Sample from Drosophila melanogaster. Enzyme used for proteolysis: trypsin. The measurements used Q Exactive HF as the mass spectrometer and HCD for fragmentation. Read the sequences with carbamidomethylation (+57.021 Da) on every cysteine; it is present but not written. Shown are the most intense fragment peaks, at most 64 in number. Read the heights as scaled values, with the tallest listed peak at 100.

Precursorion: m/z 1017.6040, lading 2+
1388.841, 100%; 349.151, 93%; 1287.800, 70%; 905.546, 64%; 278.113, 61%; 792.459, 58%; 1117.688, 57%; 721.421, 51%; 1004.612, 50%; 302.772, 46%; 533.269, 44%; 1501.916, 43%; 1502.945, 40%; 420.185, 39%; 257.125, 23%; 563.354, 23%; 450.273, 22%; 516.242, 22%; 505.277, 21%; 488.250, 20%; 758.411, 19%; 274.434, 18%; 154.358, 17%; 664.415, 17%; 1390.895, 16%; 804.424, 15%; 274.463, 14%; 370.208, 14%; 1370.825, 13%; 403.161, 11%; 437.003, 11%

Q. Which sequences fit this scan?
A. YNAALITGILVLAGTIGFVK, probability 99%

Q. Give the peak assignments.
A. 1388.84 [y14], 349.15 [b3], 1287.80 [y13], 905.55 [y9], 278.11 [b2], 792.46 [y8], 1117.69 [y11], 721.42 [y7], 1004.61 [y10], 533.27 [b5], 1501.92 [y15], 420.19 [b4], 257.13 [internal NAA], 563.35 [y5], 450.27 [y4], 516.24 [b5-NH3], 505.28 [a5], 664.42 [y6], 804.42 [b8], 370.21 [internal NAAL], 1370.83 [b14], 403.16 [b4-NH3]

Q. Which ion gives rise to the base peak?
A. Peak m/z 1388.841 -> y14: the last 14 residues (TGILVLAGTIGFVK), charge 1+.

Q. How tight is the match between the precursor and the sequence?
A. Calculation gives m/z 1017.6035, hence an error of +0.5 ppm.

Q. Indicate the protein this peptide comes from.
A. RH19679p (COX7B, Q9VVG5), residues 55 to 74.